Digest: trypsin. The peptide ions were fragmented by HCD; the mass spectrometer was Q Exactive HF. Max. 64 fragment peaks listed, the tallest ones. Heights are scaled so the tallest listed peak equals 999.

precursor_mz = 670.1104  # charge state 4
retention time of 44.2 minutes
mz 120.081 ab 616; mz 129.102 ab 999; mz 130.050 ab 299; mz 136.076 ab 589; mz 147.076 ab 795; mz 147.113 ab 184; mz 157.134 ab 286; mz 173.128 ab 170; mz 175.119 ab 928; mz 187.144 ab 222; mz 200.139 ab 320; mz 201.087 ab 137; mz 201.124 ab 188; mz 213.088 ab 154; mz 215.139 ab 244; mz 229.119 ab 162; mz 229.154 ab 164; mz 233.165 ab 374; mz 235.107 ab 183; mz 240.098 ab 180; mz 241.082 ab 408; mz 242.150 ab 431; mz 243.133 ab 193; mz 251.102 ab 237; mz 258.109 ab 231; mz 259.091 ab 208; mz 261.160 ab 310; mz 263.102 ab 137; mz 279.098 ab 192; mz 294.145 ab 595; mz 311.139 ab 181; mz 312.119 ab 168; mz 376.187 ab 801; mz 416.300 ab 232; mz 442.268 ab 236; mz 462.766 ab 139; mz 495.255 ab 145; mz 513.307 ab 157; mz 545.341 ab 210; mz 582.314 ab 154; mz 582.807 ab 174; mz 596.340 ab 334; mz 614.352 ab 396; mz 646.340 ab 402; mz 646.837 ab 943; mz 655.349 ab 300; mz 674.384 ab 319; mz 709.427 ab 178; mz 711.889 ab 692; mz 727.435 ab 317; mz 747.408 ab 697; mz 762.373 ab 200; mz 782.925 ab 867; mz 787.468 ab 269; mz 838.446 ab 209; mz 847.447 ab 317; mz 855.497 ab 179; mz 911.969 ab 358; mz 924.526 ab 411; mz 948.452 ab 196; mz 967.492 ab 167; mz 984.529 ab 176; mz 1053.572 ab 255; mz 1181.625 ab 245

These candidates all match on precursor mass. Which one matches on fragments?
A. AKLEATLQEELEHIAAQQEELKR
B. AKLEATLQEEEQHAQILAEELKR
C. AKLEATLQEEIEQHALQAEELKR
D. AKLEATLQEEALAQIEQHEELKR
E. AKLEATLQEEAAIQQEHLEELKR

It's E: AKLEATLQEEAAIQQEHLEELKR. Matched fragment ions of the b and y series: 14 for A, 14 for B, 14 for C, 17 for D and 22 for E.

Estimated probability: 0.99
Annotated peaks: 175.119 = y1, 187.144 = int. TL-CO, 200.139 = b2, 201.087 = int. EA, 215.139 = int. TL, 240.098 = int. QE-H2O, 241.082 = int. EE-H2O, 242.150 = int. LQ, 243.133 = int. LE, 258.109 = int. QE, 259.091 = int. EE, 416.300 = y3, 442.268 = b4, 462.766 = y7 2+, 513.307 = b5, 545.341 = y4, 582.314 = y9-H2O 2+, 582.807 = y9-NH3 2+, 596.340 = b6-H2O, 614.352 = b6, 646.340 = y10-H2O 2+, 646.837 = y10-NH3 2+, 655.349 = y10 2+, 674.384 = y5, 709.427 = b7-H2O, 711.889 = y11 2+, 727.435 = b7, 747.408 = y12 2+, 782.925 = y13 2+, 787.468 = y6, 838.446 = y14-H2O 2+, 847.447 = y14 2+, 855.497 = b8, 911.969 = y15 2+, 924.526 = y7, 984.529 = b9, 1053.572 = y8, 1181.625 = y9